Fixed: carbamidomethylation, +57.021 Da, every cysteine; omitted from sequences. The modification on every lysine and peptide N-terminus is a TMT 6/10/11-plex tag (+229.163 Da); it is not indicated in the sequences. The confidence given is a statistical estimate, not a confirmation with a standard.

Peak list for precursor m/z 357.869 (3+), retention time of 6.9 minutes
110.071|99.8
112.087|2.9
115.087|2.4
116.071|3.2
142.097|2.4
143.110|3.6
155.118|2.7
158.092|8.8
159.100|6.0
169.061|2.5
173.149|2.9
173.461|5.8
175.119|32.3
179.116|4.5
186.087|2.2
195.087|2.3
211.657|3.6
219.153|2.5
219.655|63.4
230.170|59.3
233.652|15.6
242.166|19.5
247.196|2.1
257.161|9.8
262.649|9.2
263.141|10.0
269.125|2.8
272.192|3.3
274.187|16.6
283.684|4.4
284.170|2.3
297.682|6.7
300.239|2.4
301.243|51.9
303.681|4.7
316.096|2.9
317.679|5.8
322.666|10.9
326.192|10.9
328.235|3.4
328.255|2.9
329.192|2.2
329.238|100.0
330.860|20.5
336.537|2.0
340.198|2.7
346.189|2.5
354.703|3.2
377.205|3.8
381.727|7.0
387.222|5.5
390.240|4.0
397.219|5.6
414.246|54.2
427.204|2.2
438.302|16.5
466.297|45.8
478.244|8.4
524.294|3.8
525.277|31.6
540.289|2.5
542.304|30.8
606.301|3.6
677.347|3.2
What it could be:
  VHQGM(+15.99)VR: 99%
Mods: oxidation on M5
Molecular formula: C42[13C]4H79N14[15N]O12S
Intensity explained: 67%
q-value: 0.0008
Order not fixed by the main ion series: none
Fragment assignments:
m/z 329.238: b1+
m/z 110.071: imm. H
m/z 230.170: intact tag
m/z 414.246: y4-CH4SO+
m/z 301.243: a1+
m/z 466.297: b2+
m/z 175.119: y1+
m/z 542.304: y5-CH4SO+
m/z 274.187: y2+
m/z 438.302: a2+
m/z 233.652: b2++
m/z 326.192: b4++
m/z 257.161: y2-NH3+
m/z 158.092: y1-NH3+
m/z 478.244: y4+
m/z 297.682: b3++
m/z 317.679: b4-NH3++
m/z 606.301: y5+
m/z 112.087: imm. R-NH3
m/z 186.087: internal-QG
m/z 336.537: parent-CH4SO+++

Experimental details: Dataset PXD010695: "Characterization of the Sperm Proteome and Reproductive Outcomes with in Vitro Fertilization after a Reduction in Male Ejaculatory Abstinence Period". Sample from Homo sapiens. The proteins were cleaved with trypsin. These are HCD spectra acquired on Orbitrap Fusion.